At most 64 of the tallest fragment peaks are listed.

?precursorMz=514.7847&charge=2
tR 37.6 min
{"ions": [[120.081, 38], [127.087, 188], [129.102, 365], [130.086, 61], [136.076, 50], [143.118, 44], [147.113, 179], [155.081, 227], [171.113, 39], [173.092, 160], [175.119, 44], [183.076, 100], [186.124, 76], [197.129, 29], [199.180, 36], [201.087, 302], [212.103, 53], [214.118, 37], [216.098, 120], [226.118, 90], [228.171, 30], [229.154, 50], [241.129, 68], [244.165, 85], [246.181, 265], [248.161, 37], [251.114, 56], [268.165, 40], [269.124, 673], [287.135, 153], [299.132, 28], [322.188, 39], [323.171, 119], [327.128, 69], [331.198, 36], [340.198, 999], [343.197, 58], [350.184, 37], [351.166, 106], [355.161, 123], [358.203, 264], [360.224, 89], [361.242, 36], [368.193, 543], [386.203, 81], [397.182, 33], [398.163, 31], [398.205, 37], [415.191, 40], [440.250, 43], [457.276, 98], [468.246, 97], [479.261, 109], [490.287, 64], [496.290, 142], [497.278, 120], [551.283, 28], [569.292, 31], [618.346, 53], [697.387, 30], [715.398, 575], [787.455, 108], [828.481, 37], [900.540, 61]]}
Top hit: EAIPQELTK, probability 99%
Molecular formula: C45H77N11O16; Calculated monoisotopic mass: 1027.5550 Da; Matched intensity: 31%; Backbone bonds with an ion: 7 of 8; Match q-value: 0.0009; Species: Fervidobacterium pennivorans; Order taken from the database: E1-A2
Fragment ions: y1-H2O 129.102, y1-NH3 130.086, y1 147.113, a2 173.092, b2-H2O 183.076, b2 201.087, y2 248.161, int. PQE 355.161, y6²⁺ 358.203, y3 361.242, int. IPQE 468.246, y4 490.287, int. PQELT 569.292, y5 618.346, y6-H2O 697.387, y6 715.398, y7 828.481

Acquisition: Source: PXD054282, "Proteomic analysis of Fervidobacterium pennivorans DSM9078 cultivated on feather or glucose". Material from Fervidobacterium pennivorans DSM 9078 was analysed. Experimental condition: strain: DSM 9078; genome: CP003260. The peptides result from digestion with trypsin. Mass spectrometer: Orbitrap Exploris 480.